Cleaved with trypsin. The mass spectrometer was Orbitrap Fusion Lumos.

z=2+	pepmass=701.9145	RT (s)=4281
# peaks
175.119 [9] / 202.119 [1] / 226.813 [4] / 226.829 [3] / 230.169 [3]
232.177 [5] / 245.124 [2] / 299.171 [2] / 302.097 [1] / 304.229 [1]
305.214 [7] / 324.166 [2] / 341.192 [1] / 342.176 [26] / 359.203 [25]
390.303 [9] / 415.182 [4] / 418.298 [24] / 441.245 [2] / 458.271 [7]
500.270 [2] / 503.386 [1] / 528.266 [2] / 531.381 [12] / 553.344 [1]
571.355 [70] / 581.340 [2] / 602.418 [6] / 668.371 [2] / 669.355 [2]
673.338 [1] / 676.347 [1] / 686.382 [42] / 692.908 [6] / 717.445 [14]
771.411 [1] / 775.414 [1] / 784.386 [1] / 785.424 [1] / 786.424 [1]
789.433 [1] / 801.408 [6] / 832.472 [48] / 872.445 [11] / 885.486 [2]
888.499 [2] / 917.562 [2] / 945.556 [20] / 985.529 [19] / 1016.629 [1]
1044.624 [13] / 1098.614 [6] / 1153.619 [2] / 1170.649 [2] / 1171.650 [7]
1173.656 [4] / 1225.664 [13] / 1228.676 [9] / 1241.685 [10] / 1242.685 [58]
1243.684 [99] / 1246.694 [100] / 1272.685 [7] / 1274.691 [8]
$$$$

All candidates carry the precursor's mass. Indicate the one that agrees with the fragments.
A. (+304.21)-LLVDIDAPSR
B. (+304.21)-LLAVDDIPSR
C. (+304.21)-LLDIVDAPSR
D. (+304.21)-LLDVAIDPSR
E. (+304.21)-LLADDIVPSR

E, which is (+304.21)-LLADDIVPSR. Matched b and y ion counts: 7 for A, 9 for B, 7 for C, 7 for D and 15 for E.

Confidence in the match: 99%
Fragment ions:
571.355 y5
832.472 b5
686.382 y6
342.176 y3-NH3
359.203 y3
418.298 b1
945.556 b6
985.529 y9
717.445 b4
1044.624 b7
531.381 b2
872.445 y8
175.119 y1
390.303 a1
458.271 y4
305.214 intact tag
602.418 b3
801.408 y7
692.908 p-H2O++
415.182 int. LADD
917.562 a6
245.124 y2-NH3
669.355 y6-NH3
441.245 y4-NH3
668.371 y6-H2O
341.192 y3-H2O
784.386 y7-NH3
1016.629 a7
302.097 int. ADD
503.386 a2
553.344 y5-H2O